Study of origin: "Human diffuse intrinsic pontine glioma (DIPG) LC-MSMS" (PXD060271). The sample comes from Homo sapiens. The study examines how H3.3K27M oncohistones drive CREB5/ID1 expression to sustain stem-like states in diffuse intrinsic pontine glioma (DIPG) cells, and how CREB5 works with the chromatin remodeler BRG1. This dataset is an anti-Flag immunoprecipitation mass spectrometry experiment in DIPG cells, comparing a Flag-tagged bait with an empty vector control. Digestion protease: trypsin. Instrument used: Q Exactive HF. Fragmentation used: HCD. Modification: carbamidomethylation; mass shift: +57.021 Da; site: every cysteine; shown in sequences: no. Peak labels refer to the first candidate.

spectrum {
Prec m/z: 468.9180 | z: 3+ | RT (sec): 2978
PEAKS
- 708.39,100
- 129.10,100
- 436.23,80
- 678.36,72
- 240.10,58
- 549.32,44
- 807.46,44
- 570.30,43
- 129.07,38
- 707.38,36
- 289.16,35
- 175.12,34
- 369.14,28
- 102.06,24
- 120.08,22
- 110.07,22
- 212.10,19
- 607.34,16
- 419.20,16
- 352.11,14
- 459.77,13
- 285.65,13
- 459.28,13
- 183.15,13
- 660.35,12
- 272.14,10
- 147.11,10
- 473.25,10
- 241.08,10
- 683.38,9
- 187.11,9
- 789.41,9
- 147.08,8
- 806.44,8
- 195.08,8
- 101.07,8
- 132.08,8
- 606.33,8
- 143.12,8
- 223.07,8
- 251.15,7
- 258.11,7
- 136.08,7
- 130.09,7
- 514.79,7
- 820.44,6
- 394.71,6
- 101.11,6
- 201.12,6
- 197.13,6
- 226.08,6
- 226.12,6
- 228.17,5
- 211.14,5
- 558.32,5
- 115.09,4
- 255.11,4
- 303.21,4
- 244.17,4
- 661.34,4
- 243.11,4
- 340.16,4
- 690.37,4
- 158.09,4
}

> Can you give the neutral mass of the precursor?
1403.732 Da, obtained as 3 × (m/z − 1.00728).

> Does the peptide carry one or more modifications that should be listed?
The answer is no.

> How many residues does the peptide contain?
13 residues.

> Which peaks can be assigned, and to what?
570.30 (y5) | 289.16 (y2) | 175.12 (y1) | 110.07 (immonium H) | 285.65 (y5^2+) | 272.14 (a3) | 473.25 (y4) | 683.38 (y6) | 101.07 (immonium Q) | 820.44 (y7) | 226.08 (b2-NH3) | 243.11 (b2) | 158.09 (y1-NH3)

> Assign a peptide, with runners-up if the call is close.
- NQGATIHLPPSNR	99%

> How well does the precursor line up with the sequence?
The error is +3.7 ppm relative to the theoretical m/z of 468.9163.